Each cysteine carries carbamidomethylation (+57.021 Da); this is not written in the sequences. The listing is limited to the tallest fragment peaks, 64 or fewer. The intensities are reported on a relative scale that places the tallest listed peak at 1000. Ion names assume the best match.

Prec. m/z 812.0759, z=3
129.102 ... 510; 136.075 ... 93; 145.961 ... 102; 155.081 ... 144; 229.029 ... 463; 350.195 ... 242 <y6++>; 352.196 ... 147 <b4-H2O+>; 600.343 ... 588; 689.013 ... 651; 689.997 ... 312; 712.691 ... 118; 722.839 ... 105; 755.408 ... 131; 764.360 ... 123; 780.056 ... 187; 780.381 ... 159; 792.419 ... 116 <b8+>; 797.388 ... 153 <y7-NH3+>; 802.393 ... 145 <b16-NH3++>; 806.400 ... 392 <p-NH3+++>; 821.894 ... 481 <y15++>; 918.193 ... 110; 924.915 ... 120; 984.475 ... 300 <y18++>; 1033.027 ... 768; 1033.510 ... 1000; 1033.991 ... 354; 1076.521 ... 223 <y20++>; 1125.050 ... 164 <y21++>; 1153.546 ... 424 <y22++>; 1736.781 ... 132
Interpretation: KGPSPPLN[Deamidated]GNILSCSPDRRSPSP (confidence 90%)
Formula: C102H168N32O35S; Precursor mass error: -0.5 ppm; Bonds covered: 6 of 22; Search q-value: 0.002; Protein match: Microtubule-associated protein 1A (MAP1A, P78559); Position in protein: 2071-2093; Protein's organism: Homo sapiens; Order taken from the database: S4-P5, P6-N8, G9-D17, R18-P23

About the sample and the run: Sample organism: Homo sapiens. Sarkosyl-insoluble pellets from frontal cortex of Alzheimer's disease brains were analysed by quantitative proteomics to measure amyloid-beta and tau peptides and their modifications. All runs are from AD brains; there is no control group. Experimental condition: material: frontal cortex; clinical group: Alzheimer's disease. Digest: Lys-N. Acquired on Orbitrap Eclipse with HCD.